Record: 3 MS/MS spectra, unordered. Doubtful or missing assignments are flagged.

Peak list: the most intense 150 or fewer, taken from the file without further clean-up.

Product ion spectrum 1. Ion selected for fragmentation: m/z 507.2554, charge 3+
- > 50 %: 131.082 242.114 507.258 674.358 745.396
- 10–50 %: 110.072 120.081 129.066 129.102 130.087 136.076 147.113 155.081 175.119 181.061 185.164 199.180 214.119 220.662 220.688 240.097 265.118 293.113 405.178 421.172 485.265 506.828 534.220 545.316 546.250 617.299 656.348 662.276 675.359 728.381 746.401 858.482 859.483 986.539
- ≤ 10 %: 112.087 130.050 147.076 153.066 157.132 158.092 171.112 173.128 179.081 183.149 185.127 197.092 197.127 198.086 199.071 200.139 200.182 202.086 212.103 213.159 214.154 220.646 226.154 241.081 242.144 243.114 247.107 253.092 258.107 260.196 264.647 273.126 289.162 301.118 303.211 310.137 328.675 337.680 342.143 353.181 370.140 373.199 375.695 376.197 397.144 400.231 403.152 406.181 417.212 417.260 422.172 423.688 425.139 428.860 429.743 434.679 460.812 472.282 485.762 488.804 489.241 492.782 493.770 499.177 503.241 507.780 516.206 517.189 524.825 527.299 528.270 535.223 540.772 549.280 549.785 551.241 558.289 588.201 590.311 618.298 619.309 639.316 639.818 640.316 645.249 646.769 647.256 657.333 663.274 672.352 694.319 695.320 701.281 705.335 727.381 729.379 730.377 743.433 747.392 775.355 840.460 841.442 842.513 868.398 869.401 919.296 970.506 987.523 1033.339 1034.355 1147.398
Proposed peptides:
1. [Delta:H(2)C(2)]-SQYEQLAEQNRK | 0.90
Modified residues: an acetaldehyde adduct on the N-terminus | Theoretical neutral mass: 1518.7427 Da | Backbone bonds with an ion: 10 of 11 | Neutral mass: 1518.744 Da
Assigned peaks: 147.113 y1, 303.211 y2, 417.260 y3, 545.316 y4, 674.358 y5, 337.680 y5^2+, 745.396 y6, 373.199 y6^2+, 858.482 y7, 429.743 y7^2+, 986.539 y8, 493.770 y8^2+, 558.289 y9^2+, 242.114 b2, 405.178 b3, 534.220 b4, 662.276 b5, 775.355 b6, 129.102 y1-H2O, 130.087 y1-NH3, 400.231 y3-NH3, 264.647 y4-NH3^2+, 656.348 y5-H2O, 657.333 y5-NH3, 328.675 y5-H2O^2+, 727.381 y6-H2O, 516.206 b4-H2O, 517.189 b4-NH3, 645.249 b5-NH3, 214.119 a2, 507.258 precursor^3+, 157.132 int. LA-CO, 185.127 int. LA, 240.097 int. EQ-H2O, 258.107 int. EQ, 265.118 int. YE-CO, 293.113 int. YE, 421.172 int. QYE, 112.087 immonium R-NH3, 136.076 immonium Y, 243.114 b2 isotope, 406.181 b3 isotope, 422.172 int. QYE isotope, 535.223 b4 isotope, 663.274 b5 isotope, 675.359 y5 isotope, 746.401 y6 isotope, 859.483 y7 isotope

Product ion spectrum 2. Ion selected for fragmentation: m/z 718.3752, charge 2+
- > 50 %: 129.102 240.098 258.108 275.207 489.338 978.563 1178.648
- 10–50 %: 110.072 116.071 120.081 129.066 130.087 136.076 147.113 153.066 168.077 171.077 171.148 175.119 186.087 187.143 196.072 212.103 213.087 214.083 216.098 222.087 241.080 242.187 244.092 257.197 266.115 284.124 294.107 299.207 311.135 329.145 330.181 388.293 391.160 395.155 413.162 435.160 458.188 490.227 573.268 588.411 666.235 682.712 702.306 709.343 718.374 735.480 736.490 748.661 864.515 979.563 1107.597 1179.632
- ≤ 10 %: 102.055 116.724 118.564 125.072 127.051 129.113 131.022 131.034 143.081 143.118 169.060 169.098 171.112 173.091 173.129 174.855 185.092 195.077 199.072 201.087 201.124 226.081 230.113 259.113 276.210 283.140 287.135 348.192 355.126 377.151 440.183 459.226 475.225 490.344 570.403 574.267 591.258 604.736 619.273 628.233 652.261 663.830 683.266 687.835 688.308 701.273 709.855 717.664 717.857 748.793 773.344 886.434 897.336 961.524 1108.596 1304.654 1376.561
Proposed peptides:
1. [Acetyl]-TNAENEFVTIKK | 0.75
2. anything else | 0.25
Neutral mass: 1434.736 Da
Assigned peaks: 147.113 y1, 275.207 y2, 388.293 y3, 489.338 y4, 588.411 y5, 735.480 y6, 864.515 y7, 978.563 y8, 1107.597 y9, 1178.648 y10, 258.108 b2, 329.145 b3, 458.188 b4, 701.273 b6, 129.102 y1-H2O, 130.087 y1-NH3, 257.197 y2-H2O, 570.403 y5-H2O, 961.524 y8-NH3, 240.098 b2-H2O, 241.080 b2-NH3, 311.135 b3-H2O, 440.183 b4-H2O, 683.266 b6-H2O, 116.071 a1, 230.113 a2, 709.855 precursor-NH3^2+, 718.374 precursor^2+, 173.091 int. AE-CO, 173.129 int. VT-CO, 186.087 int. NA, 201.087 int. AE, 201.124 int. VT, 216.098 int. EN-CO, 226.081 int. EN-H2O, 242.187 int. IK, 244.092 int. EN, 330.181 int. FVT-H2O, 348.192 int. FVT, 391.160 int. NEF, 490.227 int. NEFV, 102.055 immonium E, 120.081 immonium F, 259.113 b2 isotope, 276.210 y2 isotope, 490.344 y4 isotope, 736.490 y6 isotope, 979.563 y8 isotope, 1108.596 y9 isotope

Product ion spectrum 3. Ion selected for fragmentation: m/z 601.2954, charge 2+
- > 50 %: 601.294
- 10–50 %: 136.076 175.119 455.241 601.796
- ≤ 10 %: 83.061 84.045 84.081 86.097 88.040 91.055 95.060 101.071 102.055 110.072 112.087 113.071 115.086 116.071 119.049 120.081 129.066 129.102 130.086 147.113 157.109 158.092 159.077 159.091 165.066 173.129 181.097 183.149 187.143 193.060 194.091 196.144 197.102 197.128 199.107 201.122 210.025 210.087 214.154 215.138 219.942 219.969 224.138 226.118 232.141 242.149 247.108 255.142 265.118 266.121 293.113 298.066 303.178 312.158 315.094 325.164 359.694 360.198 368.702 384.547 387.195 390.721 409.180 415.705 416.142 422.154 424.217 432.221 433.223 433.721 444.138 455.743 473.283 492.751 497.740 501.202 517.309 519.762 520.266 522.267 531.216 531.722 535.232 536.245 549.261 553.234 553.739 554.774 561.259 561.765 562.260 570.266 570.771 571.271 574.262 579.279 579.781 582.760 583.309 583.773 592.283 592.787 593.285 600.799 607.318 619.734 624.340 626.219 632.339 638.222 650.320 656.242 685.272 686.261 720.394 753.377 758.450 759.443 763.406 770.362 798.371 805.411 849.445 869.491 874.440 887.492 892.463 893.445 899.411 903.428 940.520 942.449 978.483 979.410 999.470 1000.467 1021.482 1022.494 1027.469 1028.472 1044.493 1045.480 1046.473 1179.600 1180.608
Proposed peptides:
1. YEELQITAGR with a sodium ion in place of a proton (+21.982 Da); the site is not settled | 0.90
Neutral mass: 1200.576 Da
Assigned peaks: 175.119 y1, 232.141 y2, 303.178 y3, 517.309 y5, 758.450 y7, 887.492 y8, 519.762 y9^2+, 315.094 b2, 444.138 b3, 685.272 b5, 798.371 b6, 899.411 b7, 1027.469 b9, 157.109 y1-H2O, 158.092 y1-NH3, 387.195 y4-NH3, 869.491 y8-H2O, 1021.482 y9-NH3, 416.142 a3, 999.470 a9, 592.283 precursor-H2O^2+, 601.294 precursor^2+, 84.045 immonium E-H2O, 86.097 immonium L/I, 101.071 immonium Q, 102.055 immonium E, 112.087 immonium R-NH3, 136.076 immonium Y, 520.266 y9^2+ isotope, 592.787 precursor-H2O^2+ isotope, 593.285 precursor-H2O^2+ 2nd isotope, 601.796 precursor^2+ isotope, 1000.467 a9 isotope, 1022.494 y9-NH3 isotope, 1028.472 b9 isotope

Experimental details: The biological source of the sample is Plasmodium falciparum 3D7. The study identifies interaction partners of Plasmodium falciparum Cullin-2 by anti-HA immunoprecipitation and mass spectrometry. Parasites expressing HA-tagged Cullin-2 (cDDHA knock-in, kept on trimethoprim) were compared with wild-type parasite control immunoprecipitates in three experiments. The sample: material: asexual blood-stage parasites (saponin-isolated); extract: anti-HA immunoprecipitate. The enzyme used for digestion was trypsin. Acquired on Q Exactive HF with HCD.